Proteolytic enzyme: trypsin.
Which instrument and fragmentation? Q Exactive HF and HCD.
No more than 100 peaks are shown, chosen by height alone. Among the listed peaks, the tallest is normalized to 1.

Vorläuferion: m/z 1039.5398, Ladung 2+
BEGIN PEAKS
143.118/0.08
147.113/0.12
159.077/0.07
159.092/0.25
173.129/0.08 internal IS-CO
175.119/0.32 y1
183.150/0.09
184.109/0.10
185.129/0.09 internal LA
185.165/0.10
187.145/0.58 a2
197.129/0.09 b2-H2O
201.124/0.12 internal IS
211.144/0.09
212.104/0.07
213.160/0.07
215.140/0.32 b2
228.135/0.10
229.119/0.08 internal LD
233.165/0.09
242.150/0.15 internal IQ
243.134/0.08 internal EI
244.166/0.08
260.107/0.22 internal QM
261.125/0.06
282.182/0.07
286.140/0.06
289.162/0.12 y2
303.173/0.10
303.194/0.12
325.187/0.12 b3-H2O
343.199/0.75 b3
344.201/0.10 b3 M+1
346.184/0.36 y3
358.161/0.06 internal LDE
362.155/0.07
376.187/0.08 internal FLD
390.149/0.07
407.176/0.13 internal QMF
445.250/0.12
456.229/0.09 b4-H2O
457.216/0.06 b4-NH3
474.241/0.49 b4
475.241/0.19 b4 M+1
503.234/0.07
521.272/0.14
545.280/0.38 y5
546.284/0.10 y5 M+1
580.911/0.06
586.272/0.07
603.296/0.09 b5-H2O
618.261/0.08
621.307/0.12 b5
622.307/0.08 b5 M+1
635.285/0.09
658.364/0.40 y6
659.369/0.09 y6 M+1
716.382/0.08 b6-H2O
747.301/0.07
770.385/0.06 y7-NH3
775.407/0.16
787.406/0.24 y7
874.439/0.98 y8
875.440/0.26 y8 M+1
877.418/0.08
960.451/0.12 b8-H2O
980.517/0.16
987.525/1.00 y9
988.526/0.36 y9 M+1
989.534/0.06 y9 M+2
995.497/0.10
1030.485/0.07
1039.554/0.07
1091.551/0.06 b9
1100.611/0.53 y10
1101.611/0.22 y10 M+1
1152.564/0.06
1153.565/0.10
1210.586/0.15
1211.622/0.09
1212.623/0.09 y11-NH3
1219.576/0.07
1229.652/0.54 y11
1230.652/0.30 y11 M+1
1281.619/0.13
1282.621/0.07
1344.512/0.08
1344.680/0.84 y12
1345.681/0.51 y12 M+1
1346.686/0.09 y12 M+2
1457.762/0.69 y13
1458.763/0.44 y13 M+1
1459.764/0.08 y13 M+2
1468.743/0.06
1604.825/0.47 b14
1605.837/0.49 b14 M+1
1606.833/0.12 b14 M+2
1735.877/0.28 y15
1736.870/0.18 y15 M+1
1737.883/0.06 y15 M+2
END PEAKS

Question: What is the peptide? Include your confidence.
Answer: {"TIQMFLDEIISELAQGNR": "99%"}

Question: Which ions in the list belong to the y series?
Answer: y1, y2, y3, y5, y6, y7, y8, y9, y10, y11, y12, y13 and y15.

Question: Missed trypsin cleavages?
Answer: None were missed.

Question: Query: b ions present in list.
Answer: b2, b3, b4, b5, b9 and b14.

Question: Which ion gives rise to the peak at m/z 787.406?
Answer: Peak at m/z 787.406, assigned y7: the last 7 residues (ELAQGNR), charge 1+.